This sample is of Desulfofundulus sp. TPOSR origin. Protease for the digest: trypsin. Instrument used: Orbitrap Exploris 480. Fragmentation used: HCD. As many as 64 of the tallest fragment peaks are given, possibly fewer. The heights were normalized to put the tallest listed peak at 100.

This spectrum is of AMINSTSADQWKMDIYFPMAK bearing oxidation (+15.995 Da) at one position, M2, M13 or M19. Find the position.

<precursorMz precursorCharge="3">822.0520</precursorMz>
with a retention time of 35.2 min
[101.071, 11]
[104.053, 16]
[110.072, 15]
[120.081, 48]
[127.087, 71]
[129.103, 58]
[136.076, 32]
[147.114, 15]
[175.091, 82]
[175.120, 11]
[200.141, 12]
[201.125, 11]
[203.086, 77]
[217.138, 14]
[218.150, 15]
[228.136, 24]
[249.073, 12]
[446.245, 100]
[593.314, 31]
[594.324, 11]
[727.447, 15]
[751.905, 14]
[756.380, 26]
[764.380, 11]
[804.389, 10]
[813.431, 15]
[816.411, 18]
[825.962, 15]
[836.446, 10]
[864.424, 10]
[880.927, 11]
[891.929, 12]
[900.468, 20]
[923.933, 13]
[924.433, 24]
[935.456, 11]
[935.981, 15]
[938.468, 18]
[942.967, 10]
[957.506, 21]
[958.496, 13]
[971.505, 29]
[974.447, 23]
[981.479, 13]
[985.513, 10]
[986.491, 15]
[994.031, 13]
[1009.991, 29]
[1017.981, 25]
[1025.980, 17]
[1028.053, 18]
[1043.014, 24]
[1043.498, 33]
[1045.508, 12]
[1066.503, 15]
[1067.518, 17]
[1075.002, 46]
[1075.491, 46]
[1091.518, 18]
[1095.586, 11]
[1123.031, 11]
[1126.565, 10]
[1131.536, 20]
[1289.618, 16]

y4 at 446.245, y5 at 593.314 and y6 at 756.380 can be explained by M13 but not by M19. Ion(s) b2 at 203.086, y17^2 at 1017.981 and y18^2 at 1075.002: match for M13, no match for M2. Assigned site M13: AMINSTSADQWKM(ox)DIYFPMAK.

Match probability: 99%
What each peak is: y1 = 147.114, y2 = 218.150, y4 = 446.245, y5 = 593.314, y6 = 756.380, y9 = 1131.536, y15^2 = 923.933, y16^2 = 974.447, y17^2 = 1017.981, y18^2 = 1075.002, b2 = 203.086, y1-H2O = 129.103, y2-H2O = 200.141, y2-NH3 = 201.125, y15-CH4SO^2 = 891.929, y19-NH3^2 = 1123.031, a2 = 175.091, internal IN = 228.136, immonium Q = 101.071, immonium M = 104.053, immonium F = 120.081, immonium Y = 136.076, y15^2+i = 924.433